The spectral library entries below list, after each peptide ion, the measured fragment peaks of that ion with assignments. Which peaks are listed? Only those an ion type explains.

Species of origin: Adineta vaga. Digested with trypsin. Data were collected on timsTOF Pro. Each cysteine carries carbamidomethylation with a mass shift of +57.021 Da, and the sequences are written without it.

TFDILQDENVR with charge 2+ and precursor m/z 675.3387
1) 221.130 / 147 [a2]
2) 364.151 / 644 [b3]
3) 449.241 / 113 [a4]
4) 477.236 / 189 [b4]
5) 517.273 / 159 [y4]
6) 572.310 / 77 [b5-18]
7) 590.319 / 66 [b5]
8) 632.302 / 401 [y5]
9) 742.350 / 117 [y6-18]
10) 743.333 / 141 [y6-17]
11) 760.359 / 1000 [y6]
12) 873.444 / 988 [y7]
13) 986.524 / 244 [y8]
14) 1101.555 / 612 [y9]
Confidence in the match: firm